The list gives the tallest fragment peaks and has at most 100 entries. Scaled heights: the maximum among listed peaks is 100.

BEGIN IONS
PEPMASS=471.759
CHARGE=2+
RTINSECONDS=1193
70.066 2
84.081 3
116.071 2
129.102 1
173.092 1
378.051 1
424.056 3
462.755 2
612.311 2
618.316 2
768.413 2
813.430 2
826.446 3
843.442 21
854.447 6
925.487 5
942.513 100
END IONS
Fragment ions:
y6	618.316
b6	612.311
b7 +R	768.413
y8-NH3	854.447
prec-H2O++	462.755
prec	942.513
imm(P)	70.066
Candidate: APRASERGV
Match confidence: good, 90%
Calculated monoisotopic mass: 941.5043 Da | Bonds covered: 3 of 8 | Protein: Neurabin-2 (PPP1R9B, Q96SB3) | Position in protein: 83-91 | Order not shown by the fragments: A1-R3, A4-E6, G8-V9

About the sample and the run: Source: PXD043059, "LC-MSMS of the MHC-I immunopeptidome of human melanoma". The sample material stems from Homo sapiens. Data were acquired on peptides that had not been treated with a protease. Measurements were performed with orbitrap as the instrument.